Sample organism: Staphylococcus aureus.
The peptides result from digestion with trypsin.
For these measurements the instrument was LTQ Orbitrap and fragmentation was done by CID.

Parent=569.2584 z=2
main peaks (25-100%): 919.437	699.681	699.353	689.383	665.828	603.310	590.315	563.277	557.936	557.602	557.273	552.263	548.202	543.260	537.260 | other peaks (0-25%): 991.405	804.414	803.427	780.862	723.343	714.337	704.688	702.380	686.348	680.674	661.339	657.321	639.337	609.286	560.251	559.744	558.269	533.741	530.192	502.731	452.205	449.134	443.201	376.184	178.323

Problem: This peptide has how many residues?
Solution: Residue count: 11.

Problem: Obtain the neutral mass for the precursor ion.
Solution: It comes to 1136.502 Da, via (m/z − 1.00728) × 2.

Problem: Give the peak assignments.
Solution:
449.134	b4
530.192	b5-H2O
533.741	y10²⁺
537.260	parent-CH4SO²⁺
548.202	b5
560.251	parent-H2O²⁺
590.315	y6
689.383	y7
804.414	y8
919.437	y9
991.405	b10

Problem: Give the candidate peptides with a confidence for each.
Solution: AM[Oxidation]DDVGGDITK (99%)

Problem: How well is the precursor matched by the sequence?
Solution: Calculated m/z 569.2583 implies an error of +0.3 ppm.